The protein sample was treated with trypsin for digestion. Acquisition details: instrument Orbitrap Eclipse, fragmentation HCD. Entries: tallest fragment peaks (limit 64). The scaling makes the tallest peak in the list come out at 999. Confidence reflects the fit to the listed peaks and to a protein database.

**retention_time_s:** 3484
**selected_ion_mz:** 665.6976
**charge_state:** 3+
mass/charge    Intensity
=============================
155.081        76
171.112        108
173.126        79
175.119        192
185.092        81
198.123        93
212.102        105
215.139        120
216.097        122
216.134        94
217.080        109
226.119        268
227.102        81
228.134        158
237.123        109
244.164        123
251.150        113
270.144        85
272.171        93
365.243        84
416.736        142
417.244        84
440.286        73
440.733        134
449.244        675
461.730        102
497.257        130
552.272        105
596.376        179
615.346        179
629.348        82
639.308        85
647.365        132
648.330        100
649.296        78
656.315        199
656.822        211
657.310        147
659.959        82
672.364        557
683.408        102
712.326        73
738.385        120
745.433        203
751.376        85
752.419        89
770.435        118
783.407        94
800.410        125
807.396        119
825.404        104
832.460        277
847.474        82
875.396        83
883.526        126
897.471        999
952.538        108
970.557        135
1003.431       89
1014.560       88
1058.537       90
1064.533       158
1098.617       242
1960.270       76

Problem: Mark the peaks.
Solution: {"y2 +PK": 244.164, "y4 +PV": 440.286, "y7 +PAH": 745.433, "y8 +S": 832.460, "y8²⁺": 416.736, "y13²⁺": 629.348, "y17²⁺": 847.474, "b6": 639.308, "b8 +VS": 825.404, "b9²⁺ +P": 461.730, "b10²⁺ +A": 497.257, "b11 +A": 1064.533, "y16-NH3²⁺": 770.435, "b8-H2O": 807.396}

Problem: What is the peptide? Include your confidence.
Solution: DVSHSIVSPAAVSPAHPVPK
Probability correct: 90%
Probable second peptide in the scan: SKGPLLSSLSQPQGPTAAQK/3 at m/z 665.70, with b2 216.134, y4 417.244, b6 596.376, y6 615.346, y7 672.364, b7 683.408, b9 883.526, y9 897.471, b10 970.557, b11 1098.617